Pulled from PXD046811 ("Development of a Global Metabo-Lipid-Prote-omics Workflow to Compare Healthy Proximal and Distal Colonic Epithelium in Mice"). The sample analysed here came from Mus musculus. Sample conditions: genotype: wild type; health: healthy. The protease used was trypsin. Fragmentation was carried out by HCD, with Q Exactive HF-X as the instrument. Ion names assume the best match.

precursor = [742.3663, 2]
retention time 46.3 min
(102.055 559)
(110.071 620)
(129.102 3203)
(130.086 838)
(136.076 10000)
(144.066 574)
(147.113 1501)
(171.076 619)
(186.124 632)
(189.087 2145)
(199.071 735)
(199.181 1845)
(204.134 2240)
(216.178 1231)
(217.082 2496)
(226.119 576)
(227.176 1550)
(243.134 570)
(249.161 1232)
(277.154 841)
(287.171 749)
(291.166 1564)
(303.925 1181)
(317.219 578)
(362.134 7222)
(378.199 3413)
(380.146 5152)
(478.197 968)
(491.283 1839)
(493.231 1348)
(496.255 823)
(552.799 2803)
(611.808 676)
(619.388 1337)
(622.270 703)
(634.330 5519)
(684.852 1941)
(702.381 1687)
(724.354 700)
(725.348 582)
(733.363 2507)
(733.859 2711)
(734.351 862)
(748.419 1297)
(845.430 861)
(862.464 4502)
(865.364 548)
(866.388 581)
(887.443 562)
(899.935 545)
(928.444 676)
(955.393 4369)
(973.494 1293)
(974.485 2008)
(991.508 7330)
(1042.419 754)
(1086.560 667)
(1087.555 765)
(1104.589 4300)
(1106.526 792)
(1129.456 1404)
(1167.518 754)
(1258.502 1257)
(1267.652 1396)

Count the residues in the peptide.
The peptide is 13 residues long.

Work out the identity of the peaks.
102.055 [imm. E] | 129.102 [y1-H2O] | 130.086 [y1-NH3] | 136.076 [imm. Y] | 147.113 [y1] | 186.124 [y2-H2O] | 189.087 [a2] | 199.071 [b2-H2O] | 204.134 [y2] | 217.082 [b2] | 243.134 [internal LE] | 249.161 [internal YL-CO] | 277.154 [internal YL] | 291.166 [y3] | 362.134 [b3-H2O] | 378.199 [y4] | 380.146 [b3] | 491.283 [y5] | 493.231 [b4] | 496.255 [y9++] | 552.799 [y10++] | 622.270 [b5] | 634.330 [y11++] | 684.852 [y12++] | 733.363 [precursor-H2O++] | 733.859 [precursor-NH3++] | 748.419 [y7] | 845.430 [y8-NH3] | 862.464 [y8] | 865.364 [b7] | 973.494 [y9-H2O] | 974.485 [y9-NH3] | 991.508 [y9] | 1087.555 [y10-NH3] | 1104.589 [y10] | 1106.526 [b9] | 1267.652 [y11]

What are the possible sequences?
#1 DTYLENEKLSSGK - 0.99

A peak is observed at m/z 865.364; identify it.
The peak at m/z 865.364 is assigned to b7, which represents the first 7 residues (DTYLENE), charge 1+.

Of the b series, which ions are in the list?
b2, b3, b4, b5, b7 and b9.

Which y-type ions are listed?
y1, y2, y3, y4, y5, y7, y8, y9, y10, y11 and y12.